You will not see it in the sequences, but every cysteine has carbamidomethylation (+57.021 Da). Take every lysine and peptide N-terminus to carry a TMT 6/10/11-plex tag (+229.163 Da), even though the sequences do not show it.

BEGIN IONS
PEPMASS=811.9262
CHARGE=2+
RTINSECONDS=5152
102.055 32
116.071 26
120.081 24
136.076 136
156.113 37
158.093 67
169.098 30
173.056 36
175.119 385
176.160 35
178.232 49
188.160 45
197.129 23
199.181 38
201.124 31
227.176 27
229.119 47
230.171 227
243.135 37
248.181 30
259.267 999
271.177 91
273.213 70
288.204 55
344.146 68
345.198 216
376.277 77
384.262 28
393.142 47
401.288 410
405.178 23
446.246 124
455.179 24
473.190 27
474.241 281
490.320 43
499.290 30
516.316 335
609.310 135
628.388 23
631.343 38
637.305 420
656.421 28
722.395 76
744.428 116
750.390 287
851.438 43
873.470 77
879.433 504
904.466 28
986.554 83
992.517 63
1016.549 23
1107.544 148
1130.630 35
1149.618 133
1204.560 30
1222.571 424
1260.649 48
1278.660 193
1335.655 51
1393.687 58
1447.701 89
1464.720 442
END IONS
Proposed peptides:
#1 DEYIEIDDLLR - very strong
Elemental formula: C69[13C]4H116N15[15N]O25; Intensity explained: 70%; Bonds covered: 10 of 10; Residues whose order the peaks leave open: none
Peak annotations: 102.055 is imm E, 136.076 is imm Y, 158.093 is y1-NH3, 175.119 is y1, 199.181 is internal LL-CO, 201.124 is internal ID-CO, 227.176 is internal LL, 229.119 is internal ID, 230.171 is intact tag, 243.135 is internal IE, 271.177 is y2-NH3, 288.204 is y2, 344.146 is internal IDD, 345.198 is b1, 384.262 is y3-NH3, 401.288 is y3, 446.246 is a2, 473.190 is internal EIDD, 474.241 is b2, 499.290 is y4-NH3, 516.316 is y4, 609.310 is a3, 631.343 is y5, 637.305 is b3, 722.395 is a4, 744.428 is y6, 750.390 is b4, 851.438 is a5, 873.470 is y7, 879.433 is b5, 986.554 is y8, 992.517 is b6, 1107.544 is b7, 1149.618 is y9, 1204.560 is b8-H2O, 1222.571 is b8, 1260.649 is y10-H2O, 1278.660 is y10, 1335.655 is b9

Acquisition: Species of origin: Bacillus subtilis PY79. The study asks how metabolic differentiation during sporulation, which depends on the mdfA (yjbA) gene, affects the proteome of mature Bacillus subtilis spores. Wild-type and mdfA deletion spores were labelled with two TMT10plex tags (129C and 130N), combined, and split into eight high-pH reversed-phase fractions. Sample details: strain: PY79; material: mature spores; extract: high pH reversed-phase peptide fraction; fraction: 1. Protease: trypsin. Data were collected on Orbitrap Fusion.